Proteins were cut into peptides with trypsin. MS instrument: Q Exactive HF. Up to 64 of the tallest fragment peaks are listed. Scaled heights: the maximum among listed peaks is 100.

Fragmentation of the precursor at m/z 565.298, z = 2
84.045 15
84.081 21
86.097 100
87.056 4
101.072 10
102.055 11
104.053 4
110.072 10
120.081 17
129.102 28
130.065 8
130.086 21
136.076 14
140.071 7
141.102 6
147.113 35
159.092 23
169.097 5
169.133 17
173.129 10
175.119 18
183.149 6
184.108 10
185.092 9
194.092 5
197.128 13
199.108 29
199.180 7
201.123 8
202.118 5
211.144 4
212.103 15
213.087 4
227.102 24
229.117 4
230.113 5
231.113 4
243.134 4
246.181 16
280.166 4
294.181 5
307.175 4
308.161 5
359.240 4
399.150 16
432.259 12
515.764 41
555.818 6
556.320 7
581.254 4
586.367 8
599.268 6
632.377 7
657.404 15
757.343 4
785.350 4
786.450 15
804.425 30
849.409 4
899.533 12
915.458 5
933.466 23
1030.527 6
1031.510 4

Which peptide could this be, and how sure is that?
VPEGDSLWVK, secure, 99%

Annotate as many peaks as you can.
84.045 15 immonium E-H2O
84.081 21 immonium K-NH3
86.097 100 immonium L/I
87.056 4 ?
101.072 10 ?
102.055 11 immonium E
104.053 4 ?
110.072 10 ?
120.081 17 ?
129.102 28 y1-H2O
130.065 8 ?
130.086 21 y1-NH3
136.076 14 ?
140.071 7 ?
141.102 6 ?
147.113 35 y1
159.092 23 immonium W
169.097 5 ?
169.133 17 a2
173.129 10 int(SL-CO)
175.119 18 ?
183.149 6 ?
184.108 10 ?
185.092 9 ?
194.092 5 ?
197.128 13 b2
199.108 29 int(PE-CO)
199.180 7 ?
201.123 8 int(SL)
202.118 5 ?
211.144 4 ?
212.103 15 ?
213.087 4 ?
227.102 24 int(PE)
229.117 4 ?
230.113 5 ?
231.113 4 ?
243.134 4 ?
246.181 16 y2
280.166 4 ?
294.181 5 ?
307.175 4 ?
308.161 5 b3-H2O
359.240 4 ?
399.150 16 int(PEGD)
432.259 12 y3
515.764 41 y9^2+
555.818 6 ?
556.320 7 ?
581.254 4 ?
586.367 8 ?
599.268 6 int(PEGDSL)
632.377 7 y5
657.404 15 ?
757.343 4 ?
785.350 4 ?
786.450 15 ?
804.425 30 y7
849.409 4 ?
899.533 12 ?
915.458 5 y8-H2O
933.466 23 y8
1030.527 6 y9
1031.510 4 ?
Apparently also in the isolation window: QTIEANLALR (2+, m/z 564.82): y1 at 175.119, b2 at 230.113, y3 at 359.240, y5 at 586.367, y6 at 657.404, y7 at 786.450, y8 at 899.533